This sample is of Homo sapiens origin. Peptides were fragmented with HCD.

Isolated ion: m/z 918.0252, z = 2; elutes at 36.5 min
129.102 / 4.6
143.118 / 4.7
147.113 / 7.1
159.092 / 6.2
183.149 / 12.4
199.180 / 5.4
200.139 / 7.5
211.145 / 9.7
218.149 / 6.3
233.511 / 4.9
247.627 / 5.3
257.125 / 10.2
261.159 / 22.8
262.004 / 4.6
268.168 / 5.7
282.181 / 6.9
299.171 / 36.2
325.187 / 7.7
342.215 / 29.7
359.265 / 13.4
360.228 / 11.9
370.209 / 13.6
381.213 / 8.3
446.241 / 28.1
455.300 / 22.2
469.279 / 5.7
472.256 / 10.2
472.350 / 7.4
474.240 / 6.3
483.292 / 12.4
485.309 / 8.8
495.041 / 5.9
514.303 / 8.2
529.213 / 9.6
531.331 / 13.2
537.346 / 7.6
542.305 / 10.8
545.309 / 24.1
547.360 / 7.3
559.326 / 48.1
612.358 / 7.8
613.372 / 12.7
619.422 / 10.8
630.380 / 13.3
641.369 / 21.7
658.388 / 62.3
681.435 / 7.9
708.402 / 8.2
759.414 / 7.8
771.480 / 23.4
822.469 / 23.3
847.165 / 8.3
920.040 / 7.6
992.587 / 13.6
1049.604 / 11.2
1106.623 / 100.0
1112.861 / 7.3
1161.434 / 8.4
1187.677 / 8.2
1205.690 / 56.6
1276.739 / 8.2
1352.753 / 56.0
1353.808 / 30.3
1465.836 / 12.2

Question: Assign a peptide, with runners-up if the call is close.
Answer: AGAGLLFVGGGIGGTILYAK
Estimated probability: 99%

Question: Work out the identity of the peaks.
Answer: y12 1106.62, y13 1205.69, y14 1352.75, internal GAGL 299.17, a5 342.22, y8 822.47, a6 455.30, b5 370.21, y10 992.59, b6 483.29, y15 1465.84, internal LFV 360.23, y11 1049.60, b4 257.13, y3 381.21, y13-H2O 1187.68, b7-H2O 612.36, y2-H2O 200.14, y1 147.11, y2 218.15, y1-H2O 129.10

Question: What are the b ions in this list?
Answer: b4, b5 and b6.

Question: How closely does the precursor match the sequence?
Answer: Theory gives m/z 918.0249; the error is then +0.3 ppm.